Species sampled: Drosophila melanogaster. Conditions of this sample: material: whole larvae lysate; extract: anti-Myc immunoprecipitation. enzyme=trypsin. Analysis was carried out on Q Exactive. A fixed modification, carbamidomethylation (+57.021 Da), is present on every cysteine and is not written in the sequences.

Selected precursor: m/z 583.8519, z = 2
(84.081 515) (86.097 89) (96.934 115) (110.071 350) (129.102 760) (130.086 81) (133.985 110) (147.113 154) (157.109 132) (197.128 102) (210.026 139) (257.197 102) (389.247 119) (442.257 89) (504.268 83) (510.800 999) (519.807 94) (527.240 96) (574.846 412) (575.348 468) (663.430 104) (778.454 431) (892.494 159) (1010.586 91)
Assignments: 147.113: y1 +K; 389.247: y3 +NK; 504.268: y4 +D; 1010.586: y9; 663.430: b6; 778.454: b7 +D; 892.494: b8 +N; 510.800: b9(2+) +K; 129.102: y1-H2O; 130.086: y1-NH3; 257.197: y2-H2O; 574.846: parent-H2O(2+); 575.348: parent-NH3(2+); 84.081: imm(K-NH3); 86.097: imm(L/I)
Matches: {"RPLPAKDNKK": 0.98}
Chemical formula: C51H91N17O14
Theoretical neutral mass: 1165.6931 Da
Share of listed intensity explained: 79%
Backbone bonds with an ion: 5 of 9
Neutral mass: 1165.689 Da